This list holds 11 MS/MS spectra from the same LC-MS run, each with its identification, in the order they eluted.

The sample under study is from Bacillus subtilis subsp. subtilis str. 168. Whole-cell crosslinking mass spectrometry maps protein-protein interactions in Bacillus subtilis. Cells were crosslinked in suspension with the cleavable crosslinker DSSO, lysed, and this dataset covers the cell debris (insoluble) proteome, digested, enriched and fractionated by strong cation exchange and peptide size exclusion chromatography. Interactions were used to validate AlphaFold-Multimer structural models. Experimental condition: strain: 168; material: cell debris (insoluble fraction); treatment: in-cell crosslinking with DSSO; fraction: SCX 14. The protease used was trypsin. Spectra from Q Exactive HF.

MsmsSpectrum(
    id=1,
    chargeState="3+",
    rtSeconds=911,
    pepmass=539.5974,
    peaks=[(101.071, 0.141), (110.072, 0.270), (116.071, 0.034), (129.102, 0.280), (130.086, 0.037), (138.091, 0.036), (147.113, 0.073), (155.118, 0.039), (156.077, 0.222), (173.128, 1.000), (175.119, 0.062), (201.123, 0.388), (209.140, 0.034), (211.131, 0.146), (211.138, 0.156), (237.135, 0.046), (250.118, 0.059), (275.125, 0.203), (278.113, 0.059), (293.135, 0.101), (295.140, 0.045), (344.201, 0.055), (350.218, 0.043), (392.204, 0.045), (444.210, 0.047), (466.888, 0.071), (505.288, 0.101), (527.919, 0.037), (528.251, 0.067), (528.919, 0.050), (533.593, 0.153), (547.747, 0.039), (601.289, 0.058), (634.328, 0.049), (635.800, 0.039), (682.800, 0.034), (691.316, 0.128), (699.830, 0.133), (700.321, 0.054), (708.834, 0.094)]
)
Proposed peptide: TVQSPQNNNELVHH - secure, 99%
Formula: C67H105N23O24 | Matched intensity: 67% | Protein's organism: Bacillus subtilis | Precursor neutral mass: 1615.770 Da
Ion assignments: y1 at 156.077 | y2 at 293.135 | y3 at 392.204 | y4 at 505.288 | y5 at 634.328 | y10(2+) at 601.289 | y12(2+) at 708.834 | b2 at 201.123 | y2-H2O at 275.125 | y11-H2O(2+) at 635.800 | y12-H2O(2+) at 699.830 | y12-NH3(2+) at 700.321 | a2 at 173.128 | p-H2O(3+) at 533.593 | int. VH-CO at 209.140 | int. VH at 237.135 | int. LVH at 350.218 | immonium Q at 101.071 | immonium H at 110.072

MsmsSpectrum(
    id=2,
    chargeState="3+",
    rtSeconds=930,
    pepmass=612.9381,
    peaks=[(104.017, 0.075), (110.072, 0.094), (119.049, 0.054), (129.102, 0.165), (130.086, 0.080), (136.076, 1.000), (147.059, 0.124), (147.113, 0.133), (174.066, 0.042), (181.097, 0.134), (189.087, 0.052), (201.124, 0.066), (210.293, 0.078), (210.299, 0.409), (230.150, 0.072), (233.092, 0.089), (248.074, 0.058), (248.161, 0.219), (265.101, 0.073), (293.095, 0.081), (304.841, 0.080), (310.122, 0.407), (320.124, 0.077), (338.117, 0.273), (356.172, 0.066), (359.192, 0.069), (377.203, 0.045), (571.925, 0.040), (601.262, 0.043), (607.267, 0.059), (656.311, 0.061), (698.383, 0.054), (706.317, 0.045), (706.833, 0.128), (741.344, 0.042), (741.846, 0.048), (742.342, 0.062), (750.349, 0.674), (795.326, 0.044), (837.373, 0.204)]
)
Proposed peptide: YC[+71.0371]STC[+71.0371]NSHTAHLETK - probable, 90%
Protein's organism: Bacillus subtilis | Precursor neutral mass: 1835.792 Da
Ion assignments: y1 at 147.113 | y2 at 248.161 | y3 at 377.203 | y6 at 698.383 | y11(2+) at 656.311 | y12(2+) at 706.833 | y13(2+) at 750.349 | y14(2+) at 837.373 | b2 at 338.117 | b13(2+) at 795.326 | y1-H2O at 129.102 | y1-NH3 at 130.086 | y2-H2O at 230.150 | y3-H2O at 359.192 | y13-H2O(2+) at 741.344 | a2 at 310.122 | p-NH3(3+) at 607.267 | int. ST at 189.087 | immonium H at 110.072 | immonium Y at 136.076 | y13-H2O(2+) iso1 at 741.846 | y13-H2O(2+) iso2 at 742.342

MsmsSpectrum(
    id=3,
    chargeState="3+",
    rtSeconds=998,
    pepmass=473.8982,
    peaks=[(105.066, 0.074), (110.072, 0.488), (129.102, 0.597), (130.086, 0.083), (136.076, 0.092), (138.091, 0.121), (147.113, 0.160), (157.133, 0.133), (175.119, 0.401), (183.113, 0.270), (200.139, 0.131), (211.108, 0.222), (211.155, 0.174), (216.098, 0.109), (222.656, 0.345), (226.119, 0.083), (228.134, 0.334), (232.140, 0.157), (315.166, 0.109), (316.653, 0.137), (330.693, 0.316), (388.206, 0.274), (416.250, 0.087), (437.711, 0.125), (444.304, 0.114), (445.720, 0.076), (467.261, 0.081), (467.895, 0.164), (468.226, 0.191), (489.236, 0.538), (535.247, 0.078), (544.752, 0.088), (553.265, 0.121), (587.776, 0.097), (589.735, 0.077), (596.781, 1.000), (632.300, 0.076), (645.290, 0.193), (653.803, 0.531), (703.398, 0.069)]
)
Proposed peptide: LNSQSDDTDIRR - secure, 99%
Formula: C55H94N20O24 | Matched intensity: 63% | Protein's organism: Bacillus subtilis | Precursor neutral mass: 1418.673 Da
Ion assignments: y1 at 175.119 | y3 at 444.304 | y3(2+) at 222.656 | y5(2+) at 330.693 | y6(2+) at 388.206 | y7(2+) at 445.720 | y8(2+) at 489.236 | y9(2+) at 553.265 | y10(2+) at 596.781 | y11(2+) at 653.803 | b2 at 228.134 | b3 at 315.166 | b6 at 645.290 | y9-NH3(2+) at 544.752 | y10-H2O(2+) at 587.776 | b2-NH3 at 211.108 | a2 at 200.139 | p-H2O(3+) at 467.895 | p-NH3(3+) at 468.226 | int. SQ at 216.098

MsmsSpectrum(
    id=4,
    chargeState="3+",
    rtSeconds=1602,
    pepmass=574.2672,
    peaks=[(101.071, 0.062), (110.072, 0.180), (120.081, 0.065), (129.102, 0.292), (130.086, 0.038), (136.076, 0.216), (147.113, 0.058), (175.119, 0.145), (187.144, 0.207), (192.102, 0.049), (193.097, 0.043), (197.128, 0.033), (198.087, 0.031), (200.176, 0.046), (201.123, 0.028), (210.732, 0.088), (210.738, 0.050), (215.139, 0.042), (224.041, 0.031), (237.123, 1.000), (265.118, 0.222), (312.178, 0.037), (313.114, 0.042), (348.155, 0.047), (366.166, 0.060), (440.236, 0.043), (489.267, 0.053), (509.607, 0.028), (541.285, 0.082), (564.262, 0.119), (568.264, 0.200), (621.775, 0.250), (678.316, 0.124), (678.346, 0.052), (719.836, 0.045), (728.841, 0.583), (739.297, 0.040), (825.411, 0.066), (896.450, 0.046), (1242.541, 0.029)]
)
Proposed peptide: TYTIDGC[+71.0371]AFHTQHR - probable, 90%
Protein's organism: Bacillus subtilis | Precursor neutral mass: 1719.780 Da
Ion assignments: y1 at 175.119 | y2 at 312.178 | y3 at 440.236 | y4 at 541.285 | y5 at 678.346 | y6 at 825.411 | y7 at 896.450 | y9(2+) at 564.262 | y10 at 1242.541 | y10(2+) at 621.775 | y11(2+) at 678.316 | y12(2+) at 728.841 | b2 at 265.118 | b3 at 366.166 | y12-H2O(2+) at 719.836 | b3-H2O at 348.155 | a2 at 237.123 | p-H2O(3+) at 568.264 | int. TI-CO at 187.144 | int. TI-H2O at 197.128 | int. TI at 215.139 | immonium Q at 101.071 | immonium H at 110.072 | immonium F at 120.081 | immonium Y at 136.076

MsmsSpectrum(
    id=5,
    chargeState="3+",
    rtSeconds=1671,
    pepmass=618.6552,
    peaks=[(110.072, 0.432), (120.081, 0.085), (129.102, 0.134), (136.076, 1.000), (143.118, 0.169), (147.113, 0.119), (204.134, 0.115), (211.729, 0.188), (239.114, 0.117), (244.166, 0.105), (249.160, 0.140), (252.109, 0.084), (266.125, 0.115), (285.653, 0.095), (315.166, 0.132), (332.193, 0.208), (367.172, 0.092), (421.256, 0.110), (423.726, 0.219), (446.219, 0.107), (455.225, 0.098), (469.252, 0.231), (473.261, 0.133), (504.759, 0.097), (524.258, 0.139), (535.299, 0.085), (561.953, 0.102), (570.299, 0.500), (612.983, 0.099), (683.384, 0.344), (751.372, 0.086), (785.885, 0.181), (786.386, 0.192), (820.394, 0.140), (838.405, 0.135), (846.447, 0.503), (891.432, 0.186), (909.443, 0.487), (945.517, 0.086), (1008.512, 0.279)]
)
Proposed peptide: GLIHNSESAVYLTHQGK - secure, 99%
Formula: C81H128N24O26 | Matched intensity: 93% | Protein's organism: Bacillus subtilis | Precursor neutral mass: 1852.944 Da
Ion assignments: y1 at 147.113 | y2 at 204.134 | y3 at 332.193 | y4 at 469.252 | y5 at 570.299 | y5(2+) at 285.653 | y6 at 683.384 | y7 at 846.447 | y7(2+) at 423.726 | y8 at 945.517 | y8(2+) at 473.261 | y14(2+) at 785.885 | y14(3+) at 524.258 | y15(3+) at 561.953 | b4 at 421.256 | b5 at 535.299 | b7 at 751.372 | b8 at 838.405 | b9 at 909.443 | b9(2+) at 455.225 | b10 at 1008.512 | b10(2+) at 504.759 | y1-H2O at 129.102 | y3-NH3 at 315.166 | b8-H2O at 820.394 | b9-H2O at 891.432 | b9-H2O(2+) at 446.219 | a2 at 143.118 | p-NH3(3+) at 612.983 | int. TH at 239.114 | int. HN at 252.109 | int. HQ at 266.125 | int. THQ at 367.172 | immonium H at 110.072 | immonium Y at 136.076 | y14(2+) iso1 at 786.386

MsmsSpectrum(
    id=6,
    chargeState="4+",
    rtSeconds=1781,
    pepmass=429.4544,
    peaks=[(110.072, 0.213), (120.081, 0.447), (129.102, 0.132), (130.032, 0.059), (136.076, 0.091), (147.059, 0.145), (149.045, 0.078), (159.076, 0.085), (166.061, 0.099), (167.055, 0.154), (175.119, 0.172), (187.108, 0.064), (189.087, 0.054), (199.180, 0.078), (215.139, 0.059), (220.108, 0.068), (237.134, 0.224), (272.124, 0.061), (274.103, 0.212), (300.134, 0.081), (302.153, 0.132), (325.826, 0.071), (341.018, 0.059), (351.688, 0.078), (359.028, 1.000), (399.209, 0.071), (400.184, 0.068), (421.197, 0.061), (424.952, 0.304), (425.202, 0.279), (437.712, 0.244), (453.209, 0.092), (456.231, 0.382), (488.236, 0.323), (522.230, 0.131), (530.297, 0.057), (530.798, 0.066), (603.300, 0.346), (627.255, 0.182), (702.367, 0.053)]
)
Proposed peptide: VHSEC[+71.0371]LTGDVFGSHR - probable, 90%
Protein's organism: Bacillus subtilis | Precursor neutral mass: 1713.788 Da
Ion assignments: y1 at 175.119 | y3 at 399.209 | y4 at 456.231 | y5 at 603.300 | y5(2+) at 302.153 | y6 at 702.367 | y6(2+) at 351.688 | y8(2+) at 437.712 | y9(2+) at 488.236 | y9(3+) at 325.826 | b2 at 237.134 | b4 at 453.209 | b5 at 627.255 | b7(2+) at 421.197 | y4-NH3(2+) at 220.108 | p-H2O(4+) at 424.952 | p-NH3(4+) at 425.202 | int. TG at 159.076 | int. LT at 215.139 | int. GDV at 272.124 | int. TGD at 274.103 | immonium H at 110.072 | immonium F at 120.081

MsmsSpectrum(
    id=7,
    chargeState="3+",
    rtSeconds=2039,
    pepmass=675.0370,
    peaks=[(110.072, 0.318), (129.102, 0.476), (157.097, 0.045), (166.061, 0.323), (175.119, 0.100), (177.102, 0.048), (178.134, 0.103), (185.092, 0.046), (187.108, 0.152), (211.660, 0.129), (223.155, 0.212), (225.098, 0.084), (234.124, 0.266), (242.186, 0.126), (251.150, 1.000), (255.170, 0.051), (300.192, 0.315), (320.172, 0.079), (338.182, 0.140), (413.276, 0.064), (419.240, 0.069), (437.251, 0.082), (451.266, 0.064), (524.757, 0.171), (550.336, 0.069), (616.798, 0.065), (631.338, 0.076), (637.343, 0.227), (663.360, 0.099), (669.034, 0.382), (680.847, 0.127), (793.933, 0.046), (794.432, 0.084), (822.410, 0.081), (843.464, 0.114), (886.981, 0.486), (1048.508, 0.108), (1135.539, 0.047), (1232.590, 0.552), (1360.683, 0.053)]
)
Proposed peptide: LHSVIIKPSPENQEYIR - secure, 99%
Formula: C91H147N25O27 | Matched intensity: 78% | Protein's organism: Bacillus subtilis | Precursor neutral mass: 2022.089 Da
Ion assignments: y1 at 175.119 | y3 at 451.266 | y6 at 822.410 | y8 at 1048.508 | y8(2+) at 524.757 | y9 at 1135.539 | y10 at 1232.590 | y10(2+) at 616.798 | y11 at 1360.683 | y11(2+) at 680.847 | y13(2+) at 793.933 | y14(2+) at 843.464 | y15(2+) at 886.981 | y16(3+) at 637.343 | b2 at 251.150 | b3 at 338.182 | b4 at 437.251 | b5 at 550.336 | b3-H2O at 320.172 | b4-H2O at 419.240 | a2 at 223.155 | p-H2O(3+) at 669.034 | int. PS-CO at 157.097 | int. PS at 185.092 | int. SV at 187.108 | int. HS at 225.098 | int. IK at 242.186 | int. SVI at 300.192 | int. SVII at 413.276 | immonium H at 110.072 | y13(2+) iso1 at 794.432

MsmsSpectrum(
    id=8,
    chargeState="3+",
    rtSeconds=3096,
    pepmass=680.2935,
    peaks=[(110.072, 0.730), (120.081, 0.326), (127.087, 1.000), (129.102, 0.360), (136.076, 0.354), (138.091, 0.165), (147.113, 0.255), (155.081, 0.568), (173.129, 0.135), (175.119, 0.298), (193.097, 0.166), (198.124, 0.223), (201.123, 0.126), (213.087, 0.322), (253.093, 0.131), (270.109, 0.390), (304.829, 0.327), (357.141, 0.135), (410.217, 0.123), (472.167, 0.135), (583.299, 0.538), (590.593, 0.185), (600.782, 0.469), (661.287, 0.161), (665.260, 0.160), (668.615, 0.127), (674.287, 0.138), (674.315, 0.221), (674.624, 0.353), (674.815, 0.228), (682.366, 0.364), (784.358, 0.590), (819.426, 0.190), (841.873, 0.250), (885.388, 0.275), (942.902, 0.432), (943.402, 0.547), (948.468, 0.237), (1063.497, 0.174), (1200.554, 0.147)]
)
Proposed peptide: GPDSDGYFHDEHVGFGFR - secure, 99%
Formula: C92H119N25O29 | Matched intensity: 83% | Protein's organism: Bacillus subtilis | Precursor neutral mass: 2037.859 Da
Ion assignments: y1 at 175.119 | y5 at 583.299 | y6 at 682.366 | y7 at 819.426 | y7(2+) at 410.217 | y8 at 948.468 | y9 at 1063.497 | y10 at 1200.554 | y10(2+) at 600.782 | y11(2+) at 674.315 | y13(2+) at 784.358 | y14(2+) at 841.873 | y15(2+) at 885.388 | y15(3+) at 590.593 | y16(2+) at 942.902 | y17(3+) at 661.287 | b2 at 155.081 | b3 at 270.109 | b4 at 357.141 | b5 at 472.167 | a2 at 127.087 | p-H2O(3+) at 674.287 | p-NH3(3+) at 674.624 | int. PD at 213.087 | int. HD at 253.093 | immonium H at 110.072 | immonium F at 120.081 | immonium Y at 136.076 | y11(2+) iso1 at 674.815 | y16(2+) iso1 at 943.402

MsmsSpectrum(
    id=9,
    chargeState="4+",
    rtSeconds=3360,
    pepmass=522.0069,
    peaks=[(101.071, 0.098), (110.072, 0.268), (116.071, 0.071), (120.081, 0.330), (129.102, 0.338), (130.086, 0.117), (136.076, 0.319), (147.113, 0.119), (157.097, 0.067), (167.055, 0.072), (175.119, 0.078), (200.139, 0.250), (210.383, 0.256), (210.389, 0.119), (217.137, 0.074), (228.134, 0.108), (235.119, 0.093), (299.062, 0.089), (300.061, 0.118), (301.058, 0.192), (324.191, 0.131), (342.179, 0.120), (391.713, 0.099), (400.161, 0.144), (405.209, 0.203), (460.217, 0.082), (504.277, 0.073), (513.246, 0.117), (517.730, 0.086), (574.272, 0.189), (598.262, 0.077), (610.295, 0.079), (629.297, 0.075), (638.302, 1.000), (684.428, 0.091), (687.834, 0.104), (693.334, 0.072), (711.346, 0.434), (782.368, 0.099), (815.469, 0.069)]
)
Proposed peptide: TPHFDLVGAIDHTYDQQK - probable, 90%
Formula: C93H137N25O30 | Matched intensity: 68% | Protein's organism: Bacillus subtilis | Precursor neutral mass: 2083.998 Da
Ion assignments: y1 at 147.113 | y6 at 782.368 | y7(2+) at 460.217 | y8(2+) at 517.730 | y9(2+) at 574.272 | y11(2+) at 638.302 | y12(2+) at 687.834 | b5 at 598.262 | b6 at 711.346 | y1-H2O at 129.102 | y1-NH3 at 130.086 | y11-H2O(2+) at 629.297 | b6-H2O at 693.334 | int. VG at 157.097 | int. VGA at 228.134 | int. PH at 235.119 | int. HFD at 400.161 | int. HFDL at 513.246 | int. PHFDL at 610.295 | immonium Q at 101.071 | immonium H at 110.072 | immonium F at 120.081 | immonium Y at 136.076

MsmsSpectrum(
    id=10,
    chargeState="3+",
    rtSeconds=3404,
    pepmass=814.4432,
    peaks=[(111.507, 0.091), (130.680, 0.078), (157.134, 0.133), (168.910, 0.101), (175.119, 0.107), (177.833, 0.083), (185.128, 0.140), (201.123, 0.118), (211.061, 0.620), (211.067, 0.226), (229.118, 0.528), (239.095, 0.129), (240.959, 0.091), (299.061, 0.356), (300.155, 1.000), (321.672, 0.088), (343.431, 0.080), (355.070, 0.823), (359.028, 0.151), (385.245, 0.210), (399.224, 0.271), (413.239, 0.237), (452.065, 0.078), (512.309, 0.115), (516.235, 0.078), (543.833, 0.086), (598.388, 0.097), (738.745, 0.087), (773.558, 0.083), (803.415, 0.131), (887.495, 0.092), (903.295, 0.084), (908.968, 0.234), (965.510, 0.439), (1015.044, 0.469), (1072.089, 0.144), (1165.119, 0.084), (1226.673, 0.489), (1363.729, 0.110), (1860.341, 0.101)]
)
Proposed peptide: IDAIVISTQHHPEITLEQIQR - probable, 90%
Formula: C107H177N31O34 | Matched intensity: 54% | Protein's organism: Bacillus subtilis | Precursor neutral mass: 2440.308 Da
Ion assignments: y1 at 175.119 | y7 at 887.495 | y10 at 1226.673 | y11 at 1363.729 | y15(2+) at 908.968 | y16(2+) at 965.510 | y17(2+) at 1015.044 | b2 at 229.118 | b3 at 300.155 | b4 at 413.239 | b5 at 512.309 | a2 at 201.123 | a4 at 385.245 | int. AI-CO at 157.134 | int. AI at 185.128 | int. DAIV at 399.224

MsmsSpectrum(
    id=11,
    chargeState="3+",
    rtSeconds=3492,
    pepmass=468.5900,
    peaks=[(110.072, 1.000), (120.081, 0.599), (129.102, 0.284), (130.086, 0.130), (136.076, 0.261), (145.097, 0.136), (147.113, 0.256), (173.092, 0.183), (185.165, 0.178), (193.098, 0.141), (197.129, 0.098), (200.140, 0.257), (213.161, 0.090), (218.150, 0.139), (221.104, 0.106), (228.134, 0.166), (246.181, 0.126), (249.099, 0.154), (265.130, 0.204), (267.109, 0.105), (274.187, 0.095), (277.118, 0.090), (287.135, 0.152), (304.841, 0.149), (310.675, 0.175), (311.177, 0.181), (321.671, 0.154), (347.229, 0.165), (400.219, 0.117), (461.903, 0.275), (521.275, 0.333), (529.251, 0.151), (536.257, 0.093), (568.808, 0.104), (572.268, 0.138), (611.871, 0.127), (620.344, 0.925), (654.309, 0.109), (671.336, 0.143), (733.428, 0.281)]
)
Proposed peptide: TANIGDVIVC[+71.0371]TVK - probable, 90%
Protein's organism: Bacillus subtilis | Precursor neutral mass: 1402.748 Da
Ion assignments: y1 at 147.113 | y2 at 246.181 | y3 at 347.229 | y4 at 521.275 | y5 at 620.344 | y5(2+) at 310.675 | y6 at 733.428 | b2 at 173.092 | b3 at 287.135 | b4 at 400.219 | b6 at 572.268 | b7 at 671.336 | y1-H2O at 129.102 | y1-NH3 at 130.086 | b7-NH3 at 654.309 | a2 at 145.097